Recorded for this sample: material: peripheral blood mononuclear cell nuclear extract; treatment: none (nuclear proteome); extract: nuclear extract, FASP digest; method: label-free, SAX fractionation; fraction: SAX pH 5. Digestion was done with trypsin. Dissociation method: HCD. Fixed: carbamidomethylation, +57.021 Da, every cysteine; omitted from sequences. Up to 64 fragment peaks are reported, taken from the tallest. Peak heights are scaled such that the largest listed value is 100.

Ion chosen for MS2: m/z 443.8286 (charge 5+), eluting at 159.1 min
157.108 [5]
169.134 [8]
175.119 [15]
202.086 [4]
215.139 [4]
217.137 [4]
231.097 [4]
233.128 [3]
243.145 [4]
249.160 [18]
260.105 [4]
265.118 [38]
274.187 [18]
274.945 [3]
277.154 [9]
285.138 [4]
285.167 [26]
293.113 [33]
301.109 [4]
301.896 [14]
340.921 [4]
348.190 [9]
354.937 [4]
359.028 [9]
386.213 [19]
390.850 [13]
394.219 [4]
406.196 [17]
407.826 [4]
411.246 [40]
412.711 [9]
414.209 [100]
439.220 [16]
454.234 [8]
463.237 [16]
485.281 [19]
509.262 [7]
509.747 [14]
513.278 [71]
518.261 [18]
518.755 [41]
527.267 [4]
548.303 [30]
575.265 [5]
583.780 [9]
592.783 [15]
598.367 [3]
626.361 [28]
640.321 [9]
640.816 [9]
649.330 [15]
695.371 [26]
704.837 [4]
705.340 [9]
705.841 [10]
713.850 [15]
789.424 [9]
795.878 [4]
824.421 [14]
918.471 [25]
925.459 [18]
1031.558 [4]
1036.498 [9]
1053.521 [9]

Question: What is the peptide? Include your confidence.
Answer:
1. RQEVIYELMQTEFHHVR	99%

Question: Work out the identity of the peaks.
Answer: {"414.209": "b3", "513.278": "b4", "518.755": "y8-NH3++", "411.246": "y3", "265.118": "internal YE-CO", "293.113": "internal YE", "548.303": "y4", "626.361": "b5", "695.371": "y5", "285.167": "b2", "918.471": "b7", "485.281": "a4", "386.213": "a3", "249.160": "internal IY-CO", "518.261": "y8-H2O++", "274.187": "y2", "925.459": "y7", "406.196": "internal IYE", "463.237": "y7++", "649.330": "y10++", "592.783": "y9++", "175.119": "y1", "713.850": "y11++", "824.421": "y6", "705.841": "y11-NH3++ isotope", "640.816": "y10-NH3++", "348.190": "y5++", "1053.521": "y8", "789.424": "b6", "640.321": "y10-H2O++", "705.340": "y11-NH3++", "583.780": "y9-H2O++", "277.154": "internal IY", "1036.498": "y8-NH3", "412.711": "y6++", "454.234": "y7-H2O++", "157.108": "y1-H2O", "527.267": "y8++", "394.219": "y3-NH3", "231.097": "internal TE", "1031.558": "b8", "704.837": "y11-H2O++", "260.105": "internal MQ", "598.367": "a5"}